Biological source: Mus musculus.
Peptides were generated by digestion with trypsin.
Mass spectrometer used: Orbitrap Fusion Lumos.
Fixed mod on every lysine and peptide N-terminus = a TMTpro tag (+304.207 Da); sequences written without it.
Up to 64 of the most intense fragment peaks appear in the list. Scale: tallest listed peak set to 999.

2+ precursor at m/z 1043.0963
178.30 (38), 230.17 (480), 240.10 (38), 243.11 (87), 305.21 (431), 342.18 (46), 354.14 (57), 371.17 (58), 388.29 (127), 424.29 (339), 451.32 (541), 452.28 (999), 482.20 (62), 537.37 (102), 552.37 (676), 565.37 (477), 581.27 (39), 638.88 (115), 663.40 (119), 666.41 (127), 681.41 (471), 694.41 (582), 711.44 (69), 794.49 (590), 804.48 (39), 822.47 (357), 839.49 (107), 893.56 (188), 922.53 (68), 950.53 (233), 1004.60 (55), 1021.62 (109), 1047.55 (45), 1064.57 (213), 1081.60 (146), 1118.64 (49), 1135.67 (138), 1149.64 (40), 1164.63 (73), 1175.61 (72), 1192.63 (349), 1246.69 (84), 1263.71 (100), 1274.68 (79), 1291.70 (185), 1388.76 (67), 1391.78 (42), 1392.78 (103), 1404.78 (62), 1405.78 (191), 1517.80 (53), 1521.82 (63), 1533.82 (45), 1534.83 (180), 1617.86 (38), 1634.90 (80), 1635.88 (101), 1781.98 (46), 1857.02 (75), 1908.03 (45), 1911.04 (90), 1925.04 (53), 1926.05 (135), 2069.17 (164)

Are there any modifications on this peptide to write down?
Nope.

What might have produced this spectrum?
1. FLEQQNQVLETK, 0.99

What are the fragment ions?
243.11: internal QN; 305.21: tag ion; 342.18: internal NQV; 371.17: internal QQN; 424.29: a1; 451.32: y1; 452.28: b1; 537.37: a2; 552.37: y2; 565.37: b2; 663.40: y3-H2O; 666.41: a3; 681.41: y3; 694.41: b3; 794.49: y4; 822.47: b4; 893.56: y5; 922.53: a5; 950.53: b5; 1004.60: y6-NH3; 1021.62: y6; 1064.57: b6; 1118.64: y7-NH3; 1135.67: y7; 1164.63: a7; 1175.61: b7-NH3; 1192.63: b7; 1246.69: y8-NH3; 1263.71: y8; 1291.70: b8; 1391.78: y9; 1404.78: b9; 1533.82: b10

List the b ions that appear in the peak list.
b1, b2, b3, b4, b5, b6, b7, b8, b9 and b10.

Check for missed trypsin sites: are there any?
None.